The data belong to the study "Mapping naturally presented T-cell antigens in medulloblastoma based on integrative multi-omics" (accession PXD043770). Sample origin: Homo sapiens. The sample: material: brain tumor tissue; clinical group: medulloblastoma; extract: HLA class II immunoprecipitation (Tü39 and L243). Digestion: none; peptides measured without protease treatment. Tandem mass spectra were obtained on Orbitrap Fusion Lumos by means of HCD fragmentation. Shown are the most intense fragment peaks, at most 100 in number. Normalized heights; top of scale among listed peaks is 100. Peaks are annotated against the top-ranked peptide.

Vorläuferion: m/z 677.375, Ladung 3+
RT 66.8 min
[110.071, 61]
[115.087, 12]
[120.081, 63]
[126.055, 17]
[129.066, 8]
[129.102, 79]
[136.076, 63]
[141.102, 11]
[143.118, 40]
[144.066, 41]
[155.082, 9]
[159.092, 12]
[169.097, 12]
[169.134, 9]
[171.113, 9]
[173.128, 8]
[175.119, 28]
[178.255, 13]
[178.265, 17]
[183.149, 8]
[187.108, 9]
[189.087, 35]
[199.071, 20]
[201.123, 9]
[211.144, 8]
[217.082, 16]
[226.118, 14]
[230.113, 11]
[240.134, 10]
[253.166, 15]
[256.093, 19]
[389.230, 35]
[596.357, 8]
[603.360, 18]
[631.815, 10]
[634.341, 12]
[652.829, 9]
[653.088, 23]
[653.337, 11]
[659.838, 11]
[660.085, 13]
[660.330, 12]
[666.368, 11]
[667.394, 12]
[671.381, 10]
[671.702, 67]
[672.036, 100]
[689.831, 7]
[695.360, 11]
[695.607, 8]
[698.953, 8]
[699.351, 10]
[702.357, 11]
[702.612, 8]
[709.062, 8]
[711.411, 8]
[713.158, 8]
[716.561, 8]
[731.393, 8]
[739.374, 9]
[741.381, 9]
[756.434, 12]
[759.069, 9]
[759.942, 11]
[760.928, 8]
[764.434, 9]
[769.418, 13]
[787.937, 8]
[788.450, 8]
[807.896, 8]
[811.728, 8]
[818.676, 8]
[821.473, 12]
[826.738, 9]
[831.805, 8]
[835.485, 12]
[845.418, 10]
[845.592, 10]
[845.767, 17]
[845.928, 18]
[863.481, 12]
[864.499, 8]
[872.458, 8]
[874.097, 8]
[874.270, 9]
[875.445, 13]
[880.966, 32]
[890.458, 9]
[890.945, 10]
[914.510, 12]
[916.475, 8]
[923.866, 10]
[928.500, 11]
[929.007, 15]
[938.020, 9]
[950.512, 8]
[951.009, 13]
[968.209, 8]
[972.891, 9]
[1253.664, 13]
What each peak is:
175.12: y1 +R
389.23: y5++
731.39: y10++
787.94: y11++ +I
880.97: y13++ +GE
863.48: b7
1253.66: b10 +FKD
928.50: b14++
875.45: y6-NH3
872.46: y13-NH3++
950.51: y14-NH3++
253.17: b2-NH3
835.49: a7
671.38: p-H2O+++
671.70: p-NH3+++
120.08: imm. F
159.09: imm. W
672.04: p-NH3+++ isotope
929.01: b14++ isotope
951.01: y14-NH3++ isotope
Possible peptides: {"IRGEIFFFKDRFIWR": "highly likely, 90%"}
Mods: none
Monoisotopic mass: 2029.1050 Da
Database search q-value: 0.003
Species: Homo sapiens
Neutral mass: 2029.103 Da
Stretches of unproven order: I1-R2, G3-E4, F8-D10, R11-W14